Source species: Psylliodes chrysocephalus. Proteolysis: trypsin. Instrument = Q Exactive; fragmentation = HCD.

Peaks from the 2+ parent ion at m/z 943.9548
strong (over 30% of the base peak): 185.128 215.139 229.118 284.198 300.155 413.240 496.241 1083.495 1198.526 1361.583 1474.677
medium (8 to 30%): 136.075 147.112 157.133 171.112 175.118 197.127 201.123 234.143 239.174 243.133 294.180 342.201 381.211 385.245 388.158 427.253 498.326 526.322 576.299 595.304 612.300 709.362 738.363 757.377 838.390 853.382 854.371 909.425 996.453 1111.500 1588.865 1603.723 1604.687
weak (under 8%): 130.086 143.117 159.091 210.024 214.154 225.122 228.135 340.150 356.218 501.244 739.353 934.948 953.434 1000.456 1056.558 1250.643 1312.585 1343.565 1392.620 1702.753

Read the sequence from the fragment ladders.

Precursor m/z 943.9548 at 2+ works out to 1885.895 Da neutral mass.

From the C-terminus, the y series, with water plus one proton (19.018) as its origin:
y1 147.112: +128.094 = K
y2 234.143: +87.031 = S
y3 381.211: +147.068 = F
y4 496.241: +115.030 = D
y5 595.304: +99.063 = V
y6 709.362: +114.058 = N
y7 838.390: +129.028 = E
y8 909.425: +71.035 = A
y9 996.453: +87.028 = S
y10 1083.495: +87.042 = S
y11 1198.526: +115.031 = D
y12 1361.583: +163.057 = Y
y13 1474.677: +113.094 = L/I
y14 1603.723: +129.046 = E
The last y ion falls 283.18 short of MH+, which corresponds to a stretch that the mass alone does not identify

b series from the N-terminal end, starting value H+ (1.007):
b2 185.128: +184.121 = a gap that may be A + L/I (this step gives no order)
b3 284.198: +99.070 = V
b4 413.240: +129.042 = E
b5 526.322: +113.082 = L/I

These singly charged ions give only part of the sequence: [184.121 Da]VELYDSSAENVDFSK. Any L could be I.

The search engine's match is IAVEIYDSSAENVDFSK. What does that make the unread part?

184.121 = IA (calculated 184.121)
Peptide mass: 1885.895 Da (calculated).

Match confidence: 0.99
Annotated peaks:
147.112: y(1)
234.143: y(2)
381.211: y(3)
496.241: y(4)
595.304: y(5)
709.362: y(6)
838.390: y(7)
909.425: y(8)
996.453: y(9)
1083.495: y(10)
1198.526: y(11)
1361.583: y(12)
1474.677: y(13)
1603.723: y(14)
1702.753: y(15)
185.128: b(2)
284.198: b(3)
413.240: b(4)
526.322: b(5)
130.086: y(1)-NH3
1343.565: y(12)-H2O
157.133: a(2)
385.245: a(4)
498.326: a(5)
934.948: parent-H2O++
143.117: internal AV-CO
171.112: internal AV
201.123: internal VE-CO
215.139: internal EI-CO
225.122: internal EI-H2O
229.118: internal VE
243.133: internal EI
300.155: internal AVE
342.201: internal VEI
136.075: imm(Y)